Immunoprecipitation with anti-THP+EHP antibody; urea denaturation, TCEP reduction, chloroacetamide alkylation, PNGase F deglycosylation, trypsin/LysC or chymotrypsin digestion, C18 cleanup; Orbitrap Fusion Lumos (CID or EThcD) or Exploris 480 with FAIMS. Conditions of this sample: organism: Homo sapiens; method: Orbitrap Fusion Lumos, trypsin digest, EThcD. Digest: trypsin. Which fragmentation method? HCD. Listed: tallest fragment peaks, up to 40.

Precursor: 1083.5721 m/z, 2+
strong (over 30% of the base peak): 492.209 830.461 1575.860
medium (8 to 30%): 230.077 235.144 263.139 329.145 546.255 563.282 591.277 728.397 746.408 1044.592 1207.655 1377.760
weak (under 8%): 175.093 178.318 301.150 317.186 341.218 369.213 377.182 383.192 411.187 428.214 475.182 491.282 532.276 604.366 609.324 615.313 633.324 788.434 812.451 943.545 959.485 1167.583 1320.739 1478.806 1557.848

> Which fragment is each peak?
y5: 491.282
y6 +I: 604.366
y8 +PE: 830.461
y9 +I: 943.545
y10 +T: 1044.592
y11 +Y: 1207.655
y12 +I: 1320.739
y13 +G: 1377.760
y14 +T: 1478.806
y15 +P: 1575.860
y15 2+: 788.434
b2 +YV: 263.139
b3 +N: 377.182
b4 +D: 492.209
b5 +V: 591.277
b9: 959.485
y8-H2O: 812.451
y15-H2O: 1557.848
b4-NH3: 475.182
a2: 235.144
a5: 563.282
ND internal: 230.077
VND internal: 329.145
PTGI internal: 369.213
VNDV internal: 428.214
PTGIY internal: 532.276
PTGIYT internal: 633.324

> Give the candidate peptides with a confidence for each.
YVNDVPTGIYTIPEISSIGK
ID confidence: 99%

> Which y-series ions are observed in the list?
y5, y6, y8, y9, y10, y11, y12, y13, y14 and y15.

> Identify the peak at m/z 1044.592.
It is y10 at m/z 1044.592: the last 10 residues (TIPEISSIGK), charge 1+.

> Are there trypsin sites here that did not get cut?
Missed sites: 0.